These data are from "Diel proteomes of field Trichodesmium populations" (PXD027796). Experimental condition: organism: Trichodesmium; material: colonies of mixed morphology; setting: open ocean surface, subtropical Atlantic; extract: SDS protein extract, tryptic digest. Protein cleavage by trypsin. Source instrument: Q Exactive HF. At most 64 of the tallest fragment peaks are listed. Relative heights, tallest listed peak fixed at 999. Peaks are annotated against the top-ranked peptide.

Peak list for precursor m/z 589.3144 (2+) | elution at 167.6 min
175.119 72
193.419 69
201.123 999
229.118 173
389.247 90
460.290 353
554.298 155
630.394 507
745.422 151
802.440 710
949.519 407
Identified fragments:
y1+	175.12
y3+	389.25
y4+	460.29
y6+	630.39
y7+	745.42
y8+	802.44
y9+	949.52
b2+	229.12
a2+	201.12
Likeliest peptide: DLFGDGLALTR
Conf.: 0.99
Mass error: +0.3 ppm; Backbone bonds with an ion: 7 of 10; Measured neutral mass: 1176.614 Da; Order taken from the database: D1-L2, G6-L7, L9-T10